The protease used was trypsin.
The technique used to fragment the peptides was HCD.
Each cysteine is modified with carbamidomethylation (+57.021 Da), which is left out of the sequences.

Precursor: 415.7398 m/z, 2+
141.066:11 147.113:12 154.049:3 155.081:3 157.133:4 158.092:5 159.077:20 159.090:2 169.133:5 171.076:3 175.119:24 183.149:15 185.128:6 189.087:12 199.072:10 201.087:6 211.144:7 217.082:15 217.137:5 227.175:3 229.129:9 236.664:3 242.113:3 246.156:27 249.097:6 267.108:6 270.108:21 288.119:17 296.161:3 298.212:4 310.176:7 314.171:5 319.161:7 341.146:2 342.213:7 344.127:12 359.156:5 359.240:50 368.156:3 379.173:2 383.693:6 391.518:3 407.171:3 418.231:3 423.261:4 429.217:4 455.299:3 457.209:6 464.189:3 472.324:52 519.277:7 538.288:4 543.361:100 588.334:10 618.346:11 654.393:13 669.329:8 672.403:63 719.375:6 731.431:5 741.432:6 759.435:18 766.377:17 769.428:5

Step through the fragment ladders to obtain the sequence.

With a charge of 2+, the precursor at m/z 415.7398 amounts to 829.465 Da as a neutral molecule.

The y ladder begins at 19.018 (water plus a proton) and is read from the C-terminus:
y1 175.119: +156.101 = R
y2 246.156: +71.037 = A
y3 359.240: +113.084 = L/I
y4 472.324: +113.084 = L/I
y5 543.361: +71.037 = A
y6 672.403: +129.042 = E
y7 759.435: +87.032 = S
From the final y ion to the whole peptide (MH+): 71.04 = A

From the N-terminus, the b series, with one proton (1.007) as its origin:
b2 159.077: +158.070 = perhaps A + S, or G + T (order unknown)
b3 288.119: +129.042 = E
b4 359.156: +71.037 = A

Peptide matched to the spectrum: ASEALLAR, computed mass 829.466 Da. The mass differences alone cannot distinguish L from I.

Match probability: 99%
Interpreted peaks: y1+ (175.119); y2+ (246.156); y3+ (359.240); y4+ (472.324); y4++ (236.664); y5+ (543.361); y6+ (672.403); y7+ (759.435); b2+ (159.077); b3+ (288.119); b4+ (359.156); y1-NH3+ (158.092); y2-NH3+ (229.129); y3-NH3+ (342.213); y4-NH3+ (455.299); y6-H2O+ (654.393); b2-H2O+ (141.066); b3-H2O+ (270.108); b4-H2O+ (341.146); int(AL-CO) (157.133); int(AL) (185.128); int(SE-CO) (189.087); int(SE-H2O) (199.072); int(EA) (201.087); int(SE) (217.082); int(LL) (227.175); int(EAL-H2O) (296.161); int(ALL) (298.212); int(EAL) (314.171)